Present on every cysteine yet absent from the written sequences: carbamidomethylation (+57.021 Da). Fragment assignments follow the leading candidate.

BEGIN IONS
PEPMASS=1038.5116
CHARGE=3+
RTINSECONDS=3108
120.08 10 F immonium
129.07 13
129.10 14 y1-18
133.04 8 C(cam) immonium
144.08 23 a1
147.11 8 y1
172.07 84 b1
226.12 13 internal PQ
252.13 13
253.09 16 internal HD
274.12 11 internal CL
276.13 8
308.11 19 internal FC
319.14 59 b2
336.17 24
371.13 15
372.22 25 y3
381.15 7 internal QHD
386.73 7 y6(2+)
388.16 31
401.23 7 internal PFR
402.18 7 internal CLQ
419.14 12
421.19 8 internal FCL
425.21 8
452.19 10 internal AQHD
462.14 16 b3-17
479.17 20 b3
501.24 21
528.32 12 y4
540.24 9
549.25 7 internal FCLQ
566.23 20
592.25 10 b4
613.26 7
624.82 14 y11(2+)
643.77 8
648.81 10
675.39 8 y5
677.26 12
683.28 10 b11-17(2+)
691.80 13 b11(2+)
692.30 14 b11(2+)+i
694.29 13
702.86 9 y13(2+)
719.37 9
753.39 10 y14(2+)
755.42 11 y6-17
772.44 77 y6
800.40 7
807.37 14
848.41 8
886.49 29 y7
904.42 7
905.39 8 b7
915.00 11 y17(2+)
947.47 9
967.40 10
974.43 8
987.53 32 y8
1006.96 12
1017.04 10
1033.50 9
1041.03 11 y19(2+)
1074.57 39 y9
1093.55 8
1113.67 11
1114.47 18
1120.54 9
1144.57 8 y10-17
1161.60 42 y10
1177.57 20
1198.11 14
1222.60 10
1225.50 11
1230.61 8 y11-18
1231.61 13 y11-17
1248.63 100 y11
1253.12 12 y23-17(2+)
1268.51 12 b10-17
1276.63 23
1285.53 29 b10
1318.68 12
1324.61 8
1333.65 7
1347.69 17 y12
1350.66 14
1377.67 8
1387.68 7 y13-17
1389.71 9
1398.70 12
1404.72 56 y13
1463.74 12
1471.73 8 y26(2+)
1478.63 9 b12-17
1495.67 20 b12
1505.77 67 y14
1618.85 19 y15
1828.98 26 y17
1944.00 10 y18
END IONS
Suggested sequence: [Carbamyl]-QFCLQNAQHDPLLTGVSSSTNPFRPQK
ID confidence: high
Runners-up: n/a
Modified residues: carbamylation on the N-terminus; Molecular formula: C134H209N41O43S; Theoretical neutral mass: 3112.5149 Da; Precursor mass error: -0.6 ppm; Matched intensity: 69%; Cleavages seen: 23 of 26; Observed mass: 3112.513 Da

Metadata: Biological source: Homo sapiens. Conditions of this sample: clinical group: histologically normal; time: fetal; material: testis; extract: basic reversed-phase peptide fractionation; method: basic reversed-phase fractionation, LTQ Orbitrap Elite; fraction: 21. Proteins were subjected to digestion with trypsin. The method of fragmentation was HCD.